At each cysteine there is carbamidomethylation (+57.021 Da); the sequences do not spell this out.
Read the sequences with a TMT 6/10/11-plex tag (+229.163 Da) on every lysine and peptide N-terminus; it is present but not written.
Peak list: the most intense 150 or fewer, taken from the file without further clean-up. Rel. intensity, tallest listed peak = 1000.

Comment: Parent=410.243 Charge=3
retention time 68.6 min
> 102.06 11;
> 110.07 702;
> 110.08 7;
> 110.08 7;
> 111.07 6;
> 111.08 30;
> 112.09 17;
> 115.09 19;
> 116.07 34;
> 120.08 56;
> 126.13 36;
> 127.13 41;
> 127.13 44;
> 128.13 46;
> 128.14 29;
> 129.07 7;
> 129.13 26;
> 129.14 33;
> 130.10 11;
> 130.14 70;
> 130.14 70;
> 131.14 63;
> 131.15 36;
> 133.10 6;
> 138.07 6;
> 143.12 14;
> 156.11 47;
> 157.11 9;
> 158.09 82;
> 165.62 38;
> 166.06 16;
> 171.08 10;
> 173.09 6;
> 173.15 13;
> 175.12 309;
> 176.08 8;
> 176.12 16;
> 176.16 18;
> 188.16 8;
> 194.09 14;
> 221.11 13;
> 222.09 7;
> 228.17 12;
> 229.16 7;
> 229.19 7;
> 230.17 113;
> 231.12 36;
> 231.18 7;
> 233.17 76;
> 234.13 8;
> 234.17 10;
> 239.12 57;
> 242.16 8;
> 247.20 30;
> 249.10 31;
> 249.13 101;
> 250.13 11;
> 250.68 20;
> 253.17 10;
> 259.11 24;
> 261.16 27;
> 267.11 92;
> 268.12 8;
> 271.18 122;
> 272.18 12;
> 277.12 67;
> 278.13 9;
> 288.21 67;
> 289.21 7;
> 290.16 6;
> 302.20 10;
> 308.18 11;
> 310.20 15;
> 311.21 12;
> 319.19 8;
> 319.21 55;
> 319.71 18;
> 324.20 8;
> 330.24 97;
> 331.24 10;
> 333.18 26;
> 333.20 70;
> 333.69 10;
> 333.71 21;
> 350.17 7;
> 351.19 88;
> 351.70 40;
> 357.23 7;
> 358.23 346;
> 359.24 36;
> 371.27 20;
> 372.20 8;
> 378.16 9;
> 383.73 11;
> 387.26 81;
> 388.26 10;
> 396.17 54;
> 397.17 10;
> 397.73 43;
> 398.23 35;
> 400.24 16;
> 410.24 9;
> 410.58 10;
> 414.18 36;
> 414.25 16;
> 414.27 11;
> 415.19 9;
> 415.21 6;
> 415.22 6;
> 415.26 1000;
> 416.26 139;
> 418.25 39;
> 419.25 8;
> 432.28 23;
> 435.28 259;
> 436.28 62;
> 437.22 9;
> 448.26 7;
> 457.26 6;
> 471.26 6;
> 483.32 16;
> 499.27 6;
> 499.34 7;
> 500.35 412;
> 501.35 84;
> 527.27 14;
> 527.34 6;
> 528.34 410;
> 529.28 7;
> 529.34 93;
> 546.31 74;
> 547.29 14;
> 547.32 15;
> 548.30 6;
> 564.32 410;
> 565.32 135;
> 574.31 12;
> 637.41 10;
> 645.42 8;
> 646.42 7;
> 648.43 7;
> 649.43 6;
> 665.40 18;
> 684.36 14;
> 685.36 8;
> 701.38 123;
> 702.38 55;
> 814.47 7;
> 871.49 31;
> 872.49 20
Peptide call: QGIHEFLR (prob. 99%)
Mods: only the fixed ones
Calculated mass: 1227.6927 Da
Explained intensity: 89%
Bond coverage: 7 of 7
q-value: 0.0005
From protein: Endonuclease MutS2 (mutS2, B8G0M9)
Observed mass: 1227.707 Da
Annotated peaks:
175.12 → y1
288.21 → y2
435.28 → y3
564.32 → y4
701.38 → y5
351.19 → y5(2+)
814.47 → y6
871.49 → y7
358.23 → b1
415.26 → b2
528.34 → b3
665.40 → b4
333.20 → b4(2+)
397.73 → b5(2+)
471.26 → b6(2+)
157.11 → y1-H2O
158.09 → y1-NH3
271.18 → y2-NH3
418.25 → y3-NH3
546.31 → y4-H2O
547.29 → y4-NH3
684.36 → y5-NH3
324.20 → b4-H2O(2+)
330.24 → a1
387.26 → a2
500.35 → a3
637.41 → a4
410.24 → precursor(3+)
233.17 → int(FL-CO)
239.12 → int(HE-CO)
249.10 → int(HE-H2O)
249.13 → int(EF-CO)
259.11 → int(EF-H2O)
261.16 → int(FL)
267.11 → int(HE)
277.12 → int(EF)
308.18 → int(GIH)
396.17 → int(HEF-H2O)
414.18 → int(HEF)
437.22 → int(GIHE)
527.27 → int(IHEF)
102.06 → imm. E
110.07 → imm. H
112.09 → imm. R-NH3
120.08 → imm. F
230.17 → intact tag
126.13 → tag reporter
127.13 → tag reporter
127.13 → tag reporter
128.13 → tag reporter
128.14 → tag reporter
129.13 → tag reporter
129.14 → tag reporter
130.14 → tag reporter
130.14 → tag reporter
131.14 → tag reporter
131.15 → tag reporter
176.12 → y1 isotope
231.18 → intact tag isotope
234.17 → int(FL-CO) isotope
250.13 → int(EF-CO) isotope
268.12 → int(HE) isotope
272.18 → y2-NH3 isotope
278.13 → int(EF) isotope
289.21 → y2 isotope
331.24 → a1 isotope
333.71 → b4(2+) isotope
351.70 → y5(2+) isotope
359.24 → b1 isotope
388.26 → a2 isotope
397.17 → int(HEF-H2O) isotope
398.23 → b5(2+) isotope
410.58 → precursor(3+) isotope
415.19 → int(HEF) isotope
416.26 → b2 isotope
419.25 → y3-NH3 isotope
436.28 → y3 isotope
501.35 → a3 isotope
529.34 → b3 isotope
547.32 → y4-H2O isotope
548.30 → y4-NH3 isotope
565.32 → y4 isotope
685.36 → y5-NH3 isotope
702.38 → y5 isotope
872.49 → y7 isotope

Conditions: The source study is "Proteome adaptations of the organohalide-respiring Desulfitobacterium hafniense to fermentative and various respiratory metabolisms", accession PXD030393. The origin of the sample is Desulfitobacterium hafniense DCB-2. Sample details: strain: DCB-2; material: cells; extract: OFF-Gel peptide fraction; fraction: 09. The proteins were cleaved with trypsin. Instrument and fragmentation method: Orbitrap Fusion Lumos, HCD.